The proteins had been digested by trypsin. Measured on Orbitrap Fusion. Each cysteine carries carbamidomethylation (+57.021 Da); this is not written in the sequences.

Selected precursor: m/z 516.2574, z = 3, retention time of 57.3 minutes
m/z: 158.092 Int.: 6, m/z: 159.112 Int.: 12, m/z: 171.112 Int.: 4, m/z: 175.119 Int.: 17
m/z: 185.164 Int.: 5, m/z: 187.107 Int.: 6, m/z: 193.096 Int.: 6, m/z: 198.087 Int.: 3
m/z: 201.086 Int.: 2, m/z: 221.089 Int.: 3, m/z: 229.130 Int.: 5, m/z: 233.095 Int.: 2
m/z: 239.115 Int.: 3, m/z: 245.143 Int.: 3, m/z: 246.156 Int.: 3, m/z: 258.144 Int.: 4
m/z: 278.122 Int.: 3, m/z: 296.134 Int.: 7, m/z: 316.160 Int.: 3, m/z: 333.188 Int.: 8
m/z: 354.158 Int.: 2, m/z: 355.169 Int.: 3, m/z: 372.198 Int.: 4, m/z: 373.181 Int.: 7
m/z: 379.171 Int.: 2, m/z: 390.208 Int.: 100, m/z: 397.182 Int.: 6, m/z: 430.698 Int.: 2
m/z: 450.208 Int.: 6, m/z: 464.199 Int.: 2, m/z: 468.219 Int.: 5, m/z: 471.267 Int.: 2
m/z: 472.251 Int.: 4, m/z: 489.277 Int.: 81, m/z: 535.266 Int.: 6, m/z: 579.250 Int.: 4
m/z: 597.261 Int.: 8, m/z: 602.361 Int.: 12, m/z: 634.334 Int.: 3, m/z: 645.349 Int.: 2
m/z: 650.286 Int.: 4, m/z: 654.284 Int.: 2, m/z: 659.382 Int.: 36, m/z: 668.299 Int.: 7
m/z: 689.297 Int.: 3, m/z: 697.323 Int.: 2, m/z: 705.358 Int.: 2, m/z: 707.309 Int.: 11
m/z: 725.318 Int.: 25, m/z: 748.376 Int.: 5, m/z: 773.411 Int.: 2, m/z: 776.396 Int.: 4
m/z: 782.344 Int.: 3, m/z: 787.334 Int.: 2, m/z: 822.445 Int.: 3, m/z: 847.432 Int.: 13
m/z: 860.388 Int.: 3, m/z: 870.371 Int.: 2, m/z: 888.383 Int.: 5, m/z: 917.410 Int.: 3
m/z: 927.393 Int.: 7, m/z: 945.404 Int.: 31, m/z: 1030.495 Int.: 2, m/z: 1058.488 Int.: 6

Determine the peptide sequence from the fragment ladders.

Since the precursor at m/z 516.2574 has charge 3+, its neutral mass is 1545.750 Da.

From a start of water plus a proton (19.018), the y ions read from the C-terminal end:
y1 175.119: +156.101 = R
y2 246.156: +71.037 = A
y3 333.188: +87.032 = S
y4 390.208: +57.020 = G
y5 489.277: +99.069 = V
y6 602.361: +113.084 = L/I
y7 659.382: +57.021 = G
y8 822.445: +163.063 = Y
From the final y ion to the whole peptide (MH+): 724.31 = unidentified residues

From the N-terminus, the b series, with one proton (1.007) as its origin:
b ion 296.134: +295.127 = unidentified residues
b ion 397.182: +101.048 = T
b ion 468.219: +71.037 = A
b ion 597.261: +129.042 = E
b ion 668.299: +71.038 = A
b ion 725.318: +57.019 = G
b ion 888.383: +163.065 = Y
b ion 945.404: +57.021 = G
b ion 1058.488: +113.084 = L/I

Partial sequence: (295.127 Da)TAEAGYGLVGSAR. L stands for leucine or isoleucine, which have the same mass.

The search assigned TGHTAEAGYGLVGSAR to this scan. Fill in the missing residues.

TGH accounts for the 295.127 gap (calc. 295.128).
The whole peptide comes to 1545.754 Da, against 1545.750 measured.

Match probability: 99%
Fragment matches: y1+ = 175.119, y2+ = 246.156, y3+ = 333.188, y4+ = 390.208, y5+ = 489.277, y5++ = 245.143, y6+ = 602.361, y7+ = 659.382, y8+ = 822.445, b3+ = 296.134, b4+ = 397.182, b5+ = 468.219, b6+ = 597.261, b7+ = 668.299, b8+ = 725.318, b9+ = 888.383, b10+ = 945.404, b11+ = 1058.488, y1-NH3+ = 158.092, y2-NH3+ = 229.130, y3-NH3+ = 316.160, y4-H2O+ = 372.198, y4-NH3+ = 373.181, y5-H2O+ = 471.267, y5-NH3+ = 472.251, b3-H2O+ = 278.122, b4-H2O+ = 379.171, b5-H2O+ = 450.208, b6-H2O+ = 579.250, b7-H2O+ = 650.286, b8-H2O+ = 707.309, b8-H2O++ = 354.158, b9-H2O+ = 870.371, b10-H2O+ = 927.393, b10-H2O++ = 464.199, a8+ = 697.323, a9+ = 860.388, a10+ = 917.410, a11+ = 1030.495, GL internal = 171.112, GY-CO internal = 193.096, AE internal = 201.086, GY internal = 221.089, HT internal = 239.115